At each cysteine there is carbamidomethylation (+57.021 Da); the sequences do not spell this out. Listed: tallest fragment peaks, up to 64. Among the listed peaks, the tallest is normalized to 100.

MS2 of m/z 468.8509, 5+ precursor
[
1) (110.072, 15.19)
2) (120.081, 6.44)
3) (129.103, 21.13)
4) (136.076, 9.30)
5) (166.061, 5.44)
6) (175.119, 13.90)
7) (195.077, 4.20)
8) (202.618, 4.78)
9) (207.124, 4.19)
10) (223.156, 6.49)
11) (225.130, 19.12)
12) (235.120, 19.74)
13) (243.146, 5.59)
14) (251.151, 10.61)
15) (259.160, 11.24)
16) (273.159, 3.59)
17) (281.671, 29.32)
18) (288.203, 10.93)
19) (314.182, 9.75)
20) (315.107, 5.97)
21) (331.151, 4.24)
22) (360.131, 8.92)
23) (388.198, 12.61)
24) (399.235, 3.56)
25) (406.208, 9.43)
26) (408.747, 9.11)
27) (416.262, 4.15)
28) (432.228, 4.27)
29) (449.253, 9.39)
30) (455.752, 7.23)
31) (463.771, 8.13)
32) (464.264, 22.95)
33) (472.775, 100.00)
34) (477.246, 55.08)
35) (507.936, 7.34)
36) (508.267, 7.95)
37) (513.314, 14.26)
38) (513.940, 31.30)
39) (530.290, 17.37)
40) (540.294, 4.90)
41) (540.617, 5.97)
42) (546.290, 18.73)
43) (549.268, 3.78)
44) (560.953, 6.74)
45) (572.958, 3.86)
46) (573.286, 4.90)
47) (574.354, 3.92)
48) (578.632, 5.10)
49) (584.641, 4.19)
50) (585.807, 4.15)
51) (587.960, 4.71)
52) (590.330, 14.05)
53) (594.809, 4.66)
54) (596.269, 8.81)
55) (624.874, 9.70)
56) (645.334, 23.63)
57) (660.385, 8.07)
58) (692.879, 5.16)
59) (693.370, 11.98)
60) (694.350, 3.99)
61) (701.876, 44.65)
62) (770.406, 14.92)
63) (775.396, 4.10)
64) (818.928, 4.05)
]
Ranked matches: {"GGKYAINPHLTEDQRFPQLR": 0.99}
Modifications: none | Monoisotopic mass: 2339.2135 Da | Mass error: +2.0 ppm | Share of listed intensity explained: 70% | Backbone bonds with an ion: 17 of 19 | From protein: RNA-binding protein NOB1 (NOB1, Q9ULX3) | Residues: 331-350 | Taxon: Homo sapiens | Measured neutral mass: 2339.218 Da
Ions assigned: y1 at 175.12 | y2 at 288.20 | y3 at 416.26 | y4 at 513.31 | y5 at 660.39 | y6^2+ at 408.75 | y7^2+ at 472.78 | y8^2+ at 530.29 | y9^2+ at 594.81 | y10^2+ at 645.33 | y11^2+ at 701.88 | y12^2+ at 770.41 | y12^3+ at 513.94 | y13^2+ at 818.93 | y13^3+ at 546.29 | b3 at 243.15 | b4 at 406.21 | b5 at 477.25 | b6 at 590.33 | b15^3+ at 560.95 | y3-NH3 at 399.24 | y7-NH3^2+ at 464.26 | y9-H2O^2+ at 585.81 | y11-NH3^2+ at 693.37 | b4-H2O at 388.20 | a5 at 449.25 | internal PH-CO at 207.12 | internal HL-CO at 223.16 | internal PH at 235.12 | internal HL at 251.15 | H immonium at 110.07 | F immonium at 120.08 | Y immonium at 136.08

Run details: The sample was taken from Homo sapiens. Proteolysis was carried out with trypsin. Which fragmentation method? HCD.